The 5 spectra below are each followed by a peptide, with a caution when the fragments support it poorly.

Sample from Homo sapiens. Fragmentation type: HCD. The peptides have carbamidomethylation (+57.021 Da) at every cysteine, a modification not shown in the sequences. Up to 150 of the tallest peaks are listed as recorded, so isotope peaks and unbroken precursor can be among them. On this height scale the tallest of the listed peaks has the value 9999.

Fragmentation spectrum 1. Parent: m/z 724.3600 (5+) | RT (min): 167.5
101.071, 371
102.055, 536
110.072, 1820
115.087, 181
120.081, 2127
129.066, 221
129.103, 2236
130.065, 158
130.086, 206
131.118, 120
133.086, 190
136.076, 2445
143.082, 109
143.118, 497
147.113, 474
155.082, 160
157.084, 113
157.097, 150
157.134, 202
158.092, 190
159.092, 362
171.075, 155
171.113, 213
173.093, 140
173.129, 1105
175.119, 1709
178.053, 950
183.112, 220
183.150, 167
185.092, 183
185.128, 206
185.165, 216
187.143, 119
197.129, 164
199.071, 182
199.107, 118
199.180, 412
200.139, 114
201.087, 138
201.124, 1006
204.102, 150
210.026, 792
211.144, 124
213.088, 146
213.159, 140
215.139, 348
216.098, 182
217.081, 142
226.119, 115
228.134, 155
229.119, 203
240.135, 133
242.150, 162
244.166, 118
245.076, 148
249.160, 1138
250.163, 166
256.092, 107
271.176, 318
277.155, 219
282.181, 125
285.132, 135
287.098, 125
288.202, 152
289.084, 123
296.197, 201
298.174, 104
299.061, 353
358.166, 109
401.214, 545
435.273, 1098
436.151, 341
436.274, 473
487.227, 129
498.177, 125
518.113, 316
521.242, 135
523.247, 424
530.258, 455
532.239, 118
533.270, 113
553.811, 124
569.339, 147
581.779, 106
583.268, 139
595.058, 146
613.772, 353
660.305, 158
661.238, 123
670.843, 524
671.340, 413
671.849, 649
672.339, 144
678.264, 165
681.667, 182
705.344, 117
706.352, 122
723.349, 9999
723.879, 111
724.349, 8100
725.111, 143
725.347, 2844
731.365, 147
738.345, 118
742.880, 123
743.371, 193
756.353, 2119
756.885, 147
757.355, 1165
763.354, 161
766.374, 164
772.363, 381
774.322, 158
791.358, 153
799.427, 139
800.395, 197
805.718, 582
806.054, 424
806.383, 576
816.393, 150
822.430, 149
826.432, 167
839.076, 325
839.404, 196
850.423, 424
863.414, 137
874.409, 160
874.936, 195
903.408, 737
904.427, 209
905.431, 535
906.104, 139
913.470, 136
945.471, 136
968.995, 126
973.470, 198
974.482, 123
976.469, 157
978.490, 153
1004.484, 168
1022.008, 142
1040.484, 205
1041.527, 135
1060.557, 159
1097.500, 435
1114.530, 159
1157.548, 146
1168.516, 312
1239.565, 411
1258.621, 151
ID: IYDDGNLLSIVTSGGAHGTHVASIAAGHFPEEPER
How sure: probable, 90%
Modifications: none
Share of listed intensity explained: 37%
Residues the ladder does not order: I1-Y2, D3-N6, S9-V11, S13-I24, P30-E31, P33-E34
Identified fragments: 101.071 [internal GA-CO], 102.055 [imm(E)], 110.072 [imm(H)], 115.087 [internal AA-CO], 120.081 [imm(F)], 129.066 [internal GA], 136.076 [imm(Y)], 143.082 [internal AA], 143.118 [internal VA-CO], 157.134 [internal IA-CO], 158.092 [y1-NH3], 171.113 [internal VA], 173.129 [internal LS-CO], 175.119 [y1], 183.112 [internal LS-H2O], 185.128 [internal IA], 185.165 [internal IV-CO], 200.139 [internal NL-CO], 201.124 [internal LS], 213.159 [internal IV], 228.134 [internal NL], 249.160 [a2], 250.163 [a2 M+1], 277.155 [b2], 285.132 [internal HF], 287.098 [internal DGN], 401.214 [y3], 530.258 [y4], 661.238 [b6-NH3], 678.264 [b6], 738.345 [y6-H2O], 756.353 [y6], 757.355 [y6 M+1], 774.322 [b7-NH3], 791.358 [b7], 805.718 [y24^3+], 806.054 [y24^3+ M+1], 806.383 [y24^3+ M+2], 903.408 [y7], 904.427 [b8], 905.431 [y27^3+], 973.470 [b9-H2O], 974.482 [b9-H2O M+1], 1040.484 [y8], 1097.500 [y9], 1114.530 [y33^3+], 1157.548 [y23^2+], 1168.516 [y10], 1239.565 [y11]

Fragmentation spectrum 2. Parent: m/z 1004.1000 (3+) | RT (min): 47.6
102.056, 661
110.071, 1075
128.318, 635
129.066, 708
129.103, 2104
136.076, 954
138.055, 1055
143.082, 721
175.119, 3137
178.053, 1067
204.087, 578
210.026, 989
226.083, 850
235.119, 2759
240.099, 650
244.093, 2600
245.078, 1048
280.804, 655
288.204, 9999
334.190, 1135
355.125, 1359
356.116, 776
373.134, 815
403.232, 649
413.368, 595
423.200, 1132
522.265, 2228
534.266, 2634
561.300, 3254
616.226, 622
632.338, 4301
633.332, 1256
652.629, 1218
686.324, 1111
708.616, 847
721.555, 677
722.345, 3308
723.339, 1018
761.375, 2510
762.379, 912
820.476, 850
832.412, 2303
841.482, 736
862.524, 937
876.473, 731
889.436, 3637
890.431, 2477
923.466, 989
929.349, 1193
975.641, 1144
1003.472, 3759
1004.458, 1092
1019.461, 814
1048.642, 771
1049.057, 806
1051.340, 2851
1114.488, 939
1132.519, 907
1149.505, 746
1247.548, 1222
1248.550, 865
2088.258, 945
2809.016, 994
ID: STPHVAEPAEN[Deamidated]EQDEQDENGAEASADLR
How sure: unlikely, 30%
Alternative assignments: STPHVAEPAENEQ[Deamidated]DEQDENGAEASADLR, unlikely, 25%; STPHVAEPAENEQDEQ[Deamidated]DENGAEASADLR, unlikely, 20%; STPHVAEPAENEQDEQDENGAEASADLR via the M+1 peak, unlikely, 20%
Identified fragments (first sequence): 102.056 [imm(E)], 110.071 [imm(H)], 129.066 [internal GA], 175.119 [y1], 235.119 [internal PH], 244.093 [internal QD], 245.078 [internal EN[Deamidated]], 288.204 [y2], 334.190 [internal PHV], 355.125 [internal N[Deamidated]EQ-H2O], 373.134 [internal N[Deamidated]EQ], 403.232 [y3], 423.200 [b4], 522.265 [b5], 534.266 [internal PHVAE], 561.300 [y5], 632.338 [y6], 722.345 [b7], 761.375 [y7], 762.379 [y7 M+1], 832.412 [y8], 889.436 [y9], 1019.461 [b10], 1114.488 [y11-H2O], 1132.519 [y11], 1247.548 [y12], 1248.550 [y12 M+1]

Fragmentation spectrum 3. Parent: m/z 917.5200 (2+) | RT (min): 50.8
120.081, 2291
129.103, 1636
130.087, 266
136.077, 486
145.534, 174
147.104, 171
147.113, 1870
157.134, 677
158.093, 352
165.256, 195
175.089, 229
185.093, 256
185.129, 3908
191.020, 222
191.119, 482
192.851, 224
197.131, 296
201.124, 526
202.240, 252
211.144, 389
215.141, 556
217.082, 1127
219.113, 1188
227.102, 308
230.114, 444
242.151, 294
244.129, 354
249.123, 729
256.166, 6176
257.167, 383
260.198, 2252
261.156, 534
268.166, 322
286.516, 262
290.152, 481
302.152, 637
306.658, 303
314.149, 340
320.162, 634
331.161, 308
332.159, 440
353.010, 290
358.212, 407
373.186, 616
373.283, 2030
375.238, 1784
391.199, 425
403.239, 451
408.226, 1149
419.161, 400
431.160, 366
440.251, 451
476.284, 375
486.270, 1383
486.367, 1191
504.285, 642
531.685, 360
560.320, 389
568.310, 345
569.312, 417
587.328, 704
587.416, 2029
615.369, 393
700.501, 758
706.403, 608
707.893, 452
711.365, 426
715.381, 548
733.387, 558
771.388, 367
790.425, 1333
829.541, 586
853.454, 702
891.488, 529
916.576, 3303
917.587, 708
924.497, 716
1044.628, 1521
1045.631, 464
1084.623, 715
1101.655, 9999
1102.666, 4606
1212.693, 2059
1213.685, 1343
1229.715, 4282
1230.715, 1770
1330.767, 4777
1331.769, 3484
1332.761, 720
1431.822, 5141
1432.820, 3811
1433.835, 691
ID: LAAFTTQGQSELTLLLK
How sure: confident, 99%
Modifications: none
Share of listed intensity explained: 79%
Residues the ladder does not order: L1-A2, Q9-S10
Identified fragments: 120.081 [imm(F)], 129.103 [y1-H2O], 130.087 [y1-NH3], 147.113 [y1], 157.134 [a2], 185.129 [b2], 191.119 [internal AF-CO], 197.131 [internal LT-H2O], 215.141 [internal LT], 217.082 [internal SE], 219.113 [internal AF], 230.114 [internal TQ], 249.123 [internal FT], 256.166 [b3], 257.167 [b3 M+1], 260.198 [y2], 290.152 [internal AAF], 302.152 [internal AFT-H2O], 314.149 [internal QGQ], 320.162 [internal AFT], 331.161 [internal TTQ], 373.283 [y3], 375.238 [a4], 391.199 [internal AAFT], 403.239 [b4], 486.270 [b5-H2O], 486.367 [y4], 504.285 [b5], 587.328 [b6-H2O], 587.416 [y5], 615.369 [y11^2+], 700.501 [y6], 707.893 [y13-NH3^2+], 715.381 [b7-H2O], 733.387 [b7], 829.541 [y7], 1044.628 [y9], 1045.631 [y9 M+1], 1084.623 [y10-NH3], 1101.655 [y10], 1102.666 [y10 M+1], 1212.693 [y11-NH3], 1229.715 [y11], 1230.715 [y11 M+1], 1330.767 [y12], 1331.769 [y12 M+1], 1332.761 [y12 M+2], 1431.822 [y13], 1432.820 [y13 M+1], 1433.835 [y13 M+2]

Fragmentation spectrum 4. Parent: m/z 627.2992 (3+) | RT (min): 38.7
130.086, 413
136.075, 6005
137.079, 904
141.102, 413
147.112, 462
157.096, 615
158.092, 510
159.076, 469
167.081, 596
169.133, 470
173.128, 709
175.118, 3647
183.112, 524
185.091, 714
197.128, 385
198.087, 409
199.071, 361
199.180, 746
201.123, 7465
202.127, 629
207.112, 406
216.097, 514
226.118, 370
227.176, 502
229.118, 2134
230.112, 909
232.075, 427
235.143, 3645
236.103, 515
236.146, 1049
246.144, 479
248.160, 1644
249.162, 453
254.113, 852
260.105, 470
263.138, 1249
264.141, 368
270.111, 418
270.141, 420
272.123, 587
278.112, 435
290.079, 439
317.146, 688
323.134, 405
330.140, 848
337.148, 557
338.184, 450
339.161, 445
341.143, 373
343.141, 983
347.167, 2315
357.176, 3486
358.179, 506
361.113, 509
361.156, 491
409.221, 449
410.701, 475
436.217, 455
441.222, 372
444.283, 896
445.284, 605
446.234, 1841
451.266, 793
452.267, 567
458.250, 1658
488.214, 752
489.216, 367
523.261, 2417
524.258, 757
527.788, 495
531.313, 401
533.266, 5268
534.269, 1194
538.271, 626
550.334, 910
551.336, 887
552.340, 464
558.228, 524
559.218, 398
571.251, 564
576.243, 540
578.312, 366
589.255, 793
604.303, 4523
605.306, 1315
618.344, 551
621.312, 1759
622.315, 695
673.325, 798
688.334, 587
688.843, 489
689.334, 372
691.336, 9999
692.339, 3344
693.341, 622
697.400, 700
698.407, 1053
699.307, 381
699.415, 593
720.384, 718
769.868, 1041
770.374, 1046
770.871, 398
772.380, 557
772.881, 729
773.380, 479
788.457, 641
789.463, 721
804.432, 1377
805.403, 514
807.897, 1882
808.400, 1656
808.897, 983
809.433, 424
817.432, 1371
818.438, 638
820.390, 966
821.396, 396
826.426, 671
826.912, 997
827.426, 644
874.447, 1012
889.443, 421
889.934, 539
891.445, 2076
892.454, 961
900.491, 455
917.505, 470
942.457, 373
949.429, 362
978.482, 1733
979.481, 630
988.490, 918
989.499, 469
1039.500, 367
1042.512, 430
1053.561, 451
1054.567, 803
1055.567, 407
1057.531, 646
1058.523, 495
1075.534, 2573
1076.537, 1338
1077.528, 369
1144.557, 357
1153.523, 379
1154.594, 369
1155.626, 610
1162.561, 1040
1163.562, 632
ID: DIQMTQSPSSLSASVGDR via the M+1 peak
How sure: probable, 90%
Modifications: none
Share of listed intensity explained: 49%
Residues the ladder does not order: D1-I2, T5-Q6, S10-L11, G16-D17
Identified fragments: 157.096 [internal VG], 158.092 [y1-NH3], 159.076 [internal SA], 167.081 [internal SP-H2O], 175.118 [y1], 185.091 [internal SP], 198.087 [internal QS-H2O], 201.123 [a2], 202.127 [a2 M+1], 216.097 [internal QS], 229.118 [b2], 230.112 [internal TQ], 254.113 [internal SPS-H2O], 260.105 [internal QM], 272.123 [internal SPS], 317.146 [internal TQS], 330.140 [y3-NH3], 343.141 [internal QMT-H2O], 347.167 [y3], 357.176 [b3], 358.179 [b3 M+1], 361.156 [internal QMT], 446.234 [y4], 488.214 [b4], 489.216 [b4 M+1], 533.266 [y5], 534.269 [y5 M+1], 538.271 [y11^2+], 571.251 [b5-H2O], 604.303 [y6], 605.306 [y6 M+1], 673.325 [y7-H2O], 691.336 [y7], 692.339 [y7 M+1], 693.341 [y7 M+2], 699.307 [b6-H2O], 891.445 [y9], 892.454 [y9 M+1], 978.482 [y10], 979.481 [y10 M+1], 1057.531 [y11-H2O], 1075.534 [y11], 1076.537 [y11 M+1], 1144.557 [y12-H2O], 1162.561 [y12], 1163.562 [y12 M+1]

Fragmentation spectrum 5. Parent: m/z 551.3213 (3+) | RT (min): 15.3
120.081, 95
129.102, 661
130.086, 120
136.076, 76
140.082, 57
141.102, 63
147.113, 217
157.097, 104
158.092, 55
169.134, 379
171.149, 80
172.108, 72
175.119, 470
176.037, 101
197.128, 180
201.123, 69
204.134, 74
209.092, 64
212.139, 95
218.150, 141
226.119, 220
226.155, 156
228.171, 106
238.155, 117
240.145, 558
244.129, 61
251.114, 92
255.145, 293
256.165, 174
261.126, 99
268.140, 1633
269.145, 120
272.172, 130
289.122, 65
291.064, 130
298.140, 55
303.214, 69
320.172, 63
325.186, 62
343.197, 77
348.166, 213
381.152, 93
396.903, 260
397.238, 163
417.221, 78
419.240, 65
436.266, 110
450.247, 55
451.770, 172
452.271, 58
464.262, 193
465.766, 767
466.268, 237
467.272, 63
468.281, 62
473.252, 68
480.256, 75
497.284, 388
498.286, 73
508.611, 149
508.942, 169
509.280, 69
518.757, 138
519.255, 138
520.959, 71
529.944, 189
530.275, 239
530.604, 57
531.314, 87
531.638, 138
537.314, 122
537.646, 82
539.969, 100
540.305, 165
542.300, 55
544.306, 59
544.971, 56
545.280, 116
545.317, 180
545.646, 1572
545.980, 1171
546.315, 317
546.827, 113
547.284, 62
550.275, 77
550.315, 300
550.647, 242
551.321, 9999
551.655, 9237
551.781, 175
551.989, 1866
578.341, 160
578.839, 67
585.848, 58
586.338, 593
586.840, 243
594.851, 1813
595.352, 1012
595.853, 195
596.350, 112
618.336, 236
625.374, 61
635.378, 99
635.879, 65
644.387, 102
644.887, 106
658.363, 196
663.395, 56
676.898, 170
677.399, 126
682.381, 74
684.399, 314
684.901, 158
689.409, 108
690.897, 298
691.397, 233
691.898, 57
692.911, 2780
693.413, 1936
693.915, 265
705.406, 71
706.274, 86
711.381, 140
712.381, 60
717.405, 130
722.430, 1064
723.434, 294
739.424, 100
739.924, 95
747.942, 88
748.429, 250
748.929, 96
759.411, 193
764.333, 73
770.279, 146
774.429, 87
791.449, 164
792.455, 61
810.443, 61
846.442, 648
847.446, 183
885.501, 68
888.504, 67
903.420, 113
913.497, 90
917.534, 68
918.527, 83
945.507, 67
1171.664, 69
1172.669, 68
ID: [Gln->pyro-Glu]-QRPVPGVGRPKPQPR
How sure: confident, 99%
Modifications: cyclisation to pyroglutamate on the N-terminus
Share of listed intensity explained: 82%
Residues the ladder does not order: Q1-R2, P5-G6, P12-Q13
Identified fragments: 129.102 [internal GV-CO], 157.097 [internal GV], 158.092 [y1-NH3], 169.134 [internal PV-CO], 175.119 [y1], 197.128 [internal PV], 226.119 [internal PQ], 226.155 [internal PK], 240.145 [a2], 251.114 [b2-NH3], 255.145 [y2-NH3], 268.140 [b2], 269.145 [b2 M+1], 272.172 [y2], 348.166 [b3-NH3], 436.266 [a4], 464.262 [b4], 465.766 [b9^2+], 466.268 [b9^2+ M+1], 467.272 [internal PGVGR], 480.256 [y4-NH3], 497.284 [y4], 498.286 [y4 M+1], 545.317 [prec-H2O^3+], 545.646 [prec-NH3^3+], 545.980 [prec-NH3^3+ M+1], 546.315 [prec-NH3^3+ M+2], 551.321 [prec^3+], 551.655 [prec^3+ M+1], 551.989 [prec^3+ M+2], 578.341 [b11^2+], 578.839 [b11^2+ M+1], 586.338 [y11-NH3^2+], 586.840 [y11-NH3^2+ M+1], 594.851 [y11^2+], 595.352 [y11^2+ M+1], 595.853 [y11^2+ M+2], 596.350 [y11^2+ M+3], 618.336 [b6], 625.374 [y5], 644.387 [y12^2+], 644.887 [y12^2+ M+1], 682.381 [b13-NH3^2+], 684.399 [y13-NH3^2+], 684.901 [y13-NH3^2+ M+1], 689.409 [a7], 690.897 [b13^2+], 691.397 [b13^2+ M+1], 691.898 [b13^2+ M+2], 692.911 [y13^2+], 693.413 [y13^2+ M+1], 693.915 [y13^2+ M+2], 705.406 [y6-NH3], 717.405 [b7], 722.430 [y6], 723.434 [y6 M+1], 739.424 [b14^2+], 739.924 [b14^2+ M+1], 774.429 [b8], 913.497 [b9-NH3], 918.527 [y8-NH3], 1171.664 [y11-NH3], 1172.669 [y11-NH3 M+1]